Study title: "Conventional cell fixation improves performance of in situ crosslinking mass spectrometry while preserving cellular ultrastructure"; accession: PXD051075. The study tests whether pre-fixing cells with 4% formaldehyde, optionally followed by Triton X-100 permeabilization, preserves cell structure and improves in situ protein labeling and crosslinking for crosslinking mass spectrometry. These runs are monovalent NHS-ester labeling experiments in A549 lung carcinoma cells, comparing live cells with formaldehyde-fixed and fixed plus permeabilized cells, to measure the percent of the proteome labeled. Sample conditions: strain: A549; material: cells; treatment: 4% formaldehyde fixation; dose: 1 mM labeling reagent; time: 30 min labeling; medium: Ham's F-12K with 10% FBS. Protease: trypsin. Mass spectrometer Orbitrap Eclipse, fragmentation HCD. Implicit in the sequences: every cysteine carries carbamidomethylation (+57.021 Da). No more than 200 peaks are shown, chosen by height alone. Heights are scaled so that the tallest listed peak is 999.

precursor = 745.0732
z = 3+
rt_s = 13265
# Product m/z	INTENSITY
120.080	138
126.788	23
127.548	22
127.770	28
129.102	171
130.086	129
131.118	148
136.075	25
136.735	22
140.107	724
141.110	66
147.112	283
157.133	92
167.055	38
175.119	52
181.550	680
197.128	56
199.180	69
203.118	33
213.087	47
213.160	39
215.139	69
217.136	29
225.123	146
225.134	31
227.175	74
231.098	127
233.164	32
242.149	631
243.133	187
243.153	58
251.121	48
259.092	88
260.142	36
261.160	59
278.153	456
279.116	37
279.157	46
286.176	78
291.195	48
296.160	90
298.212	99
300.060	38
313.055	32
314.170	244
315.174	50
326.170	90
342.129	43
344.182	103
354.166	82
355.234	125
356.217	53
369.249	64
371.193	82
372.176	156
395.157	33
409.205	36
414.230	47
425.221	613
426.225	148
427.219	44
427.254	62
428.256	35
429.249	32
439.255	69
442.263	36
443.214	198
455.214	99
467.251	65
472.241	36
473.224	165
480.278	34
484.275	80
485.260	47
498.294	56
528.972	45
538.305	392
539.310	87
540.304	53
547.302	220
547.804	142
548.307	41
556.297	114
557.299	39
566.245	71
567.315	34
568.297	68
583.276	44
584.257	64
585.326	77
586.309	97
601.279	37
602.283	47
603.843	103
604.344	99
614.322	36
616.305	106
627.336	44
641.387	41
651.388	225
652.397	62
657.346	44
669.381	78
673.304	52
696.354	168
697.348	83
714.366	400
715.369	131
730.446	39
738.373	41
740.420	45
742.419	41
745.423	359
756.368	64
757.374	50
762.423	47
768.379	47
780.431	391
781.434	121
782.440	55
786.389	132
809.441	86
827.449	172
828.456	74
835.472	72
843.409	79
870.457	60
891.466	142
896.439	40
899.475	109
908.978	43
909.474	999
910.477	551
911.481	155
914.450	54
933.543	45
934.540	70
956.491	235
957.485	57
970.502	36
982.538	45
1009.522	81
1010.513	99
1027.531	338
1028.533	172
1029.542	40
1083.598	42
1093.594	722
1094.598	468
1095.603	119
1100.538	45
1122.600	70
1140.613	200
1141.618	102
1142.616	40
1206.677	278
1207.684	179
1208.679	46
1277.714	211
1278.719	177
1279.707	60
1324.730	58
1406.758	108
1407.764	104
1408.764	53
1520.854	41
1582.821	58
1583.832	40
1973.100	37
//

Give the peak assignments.
imm(F): 120.080
y1-H2O+: 129.102
y1-NH3+: 130.086
y1+: 147.112
internal LL-CO: 199.180
internal ET-H2O: 213.087
internal LE-CO: 215.139
b2-NH3+: 225.123
internal LL: 227.175
internal ET: 231.098
internal LF-CO: 233.164
b2+: 242.149
internal LE: 243.133
b2+ M+1: 243.153
internal FM-CO: 251.121
internal EE: 259.092
y2-H2O+: 260.142
internal LF: 261.160
y2+: 278.153
internal FM: 279.116
y2+ M+1: 279.157
internal K[Propionyl]E-CO: 286.176
internal K[Propionyl]E-H2O: 296.160
internal LK[Propionyl]: 298.212
internal K[Propionyl]E: 314.170
internal K[Propionyl]E M+1: 315.174
internal LET-H2O: 326.170
internal LET: 344.182
internal EIE-H2O: 354.166
b3+: 355.234
internal ELL: 356.217
internal ALK[Propionyl]: 369.249
internal QLE: 371.193
internal EIE: 372.176
y3+: 425.221
y3+ M+1: 426.225
internal LK[Propionyl]E: 427.254
internal LK[Propionyl]E M+1: 428.256
internal K[Propionyl]EE: 443.214
b4-NH3+: 467.251
internal QLET: 472.241
internal LETE: 473.224
b4+: 484.275
internal EELL: 485.260
internal EALK[Propionyl]: 498.294
y4+: 538.305
y4+ M+1: 539.310
y8++: 547.302
y8++ M+1: 547.804
y8++ M+2: 548.307
internal LK[Propionyl]EE: 556.297
internal LK[Propionyl]EE M+1: 557.299
b5-H2O+: 567.315
b5-NH3+: 568.297
b5+: 585.326
y9++: 603.843
y9++ M+1: 604.344
y5+: 651.388
y5+ M+1: 652.397
b6-H2O+: 696.354
b6+: 714.366
b6+ M+1: 715.369
y6-H2O+: 762.423
y6+: 780.431
y6+ M+1: 781.434
y6+ M+2: 782.440
b7-H2O+: 809.441
b7+: 827.449
b7+ M+1: 828.456
y7-H2O+: 891.466
y7+: 909.474
y7+ M+1: 910.477
y7+ M+2: 911.481
b8+: 956.491
b9-H2O+: 1009.522
b9+: 1027.531
b9+ M+1: 1028.533
b9+ M+2: 1029.542
y8+: 1093.594
y8+ M+1: 1094.598
y8+ M+2: 1095.603
b10-H2O+: 1122.600
b10+: 1140.613
b10+ M+1: 1141.618
b10+ M+2: 1142.616
y9+: 1206.677
y9+ M+1: 1207.684
y9+ M+2: 1208.679
y10+: 1277.714
y10+ M+1: 1278.719
b11+: 1324.730
y11+: 1406.758
y11+ M+1: 1407.764
y11+ M+2: 1408.764
b13+: 1582.821
b13+ M+1: 1583.832

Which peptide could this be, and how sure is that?
- LQLETEIEALK[Propionyl]EELLFMK: 90%

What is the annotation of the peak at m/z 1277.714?
m/z 1277.714 is identified as y10+, representing the last 10 residues (ALKEELLFMK), charge 1+.